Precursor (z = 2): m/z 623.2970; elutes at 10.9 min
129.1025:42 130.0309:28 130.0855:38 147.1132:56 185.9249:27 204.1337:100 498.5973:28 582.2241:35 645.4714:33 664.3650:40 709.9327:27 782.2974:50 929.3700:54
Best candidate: GSNDAHAEFLGK, probability 0.90
Modifications: none
Calculated monoisotopic mass: 1244.5786 Da
Bond coverage: 5 of 11
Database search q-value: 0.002
From protein: M18 family aminopeptidase (CPZ25_005430, A0A4P9C837)
Location: 394-405
Organism: Eubacterium maltosivorans
Measured neutral mass: 1244.579 Da
Peptide ends: one end was not made by the enzyme
Peak identities: y1 (147.1132), y2 (204.1337), y6 (664.3650), b6 (582.2241), b8 (782.2974), b9 (929.3700), y1-H2O (129.1025), y1-NH3 (130.0855)

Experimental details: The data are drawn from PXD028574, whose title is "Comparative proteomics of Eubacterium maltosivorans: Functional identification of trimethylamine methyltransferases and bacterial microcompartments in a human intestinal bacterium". Sampled organism(s): Eubacterium maltosivorans. Sample conditions: material: cells; medium: basal medium with 2.5 g/L peptone and 2.5 g/L yeast extract; treatment: carnitine; dose: 20 mM; time: late exponential phase. Proteins were subjected to digestion with trypsin. Recorded with HCD fragmentation (instrument: Orbitrap Exploris 480).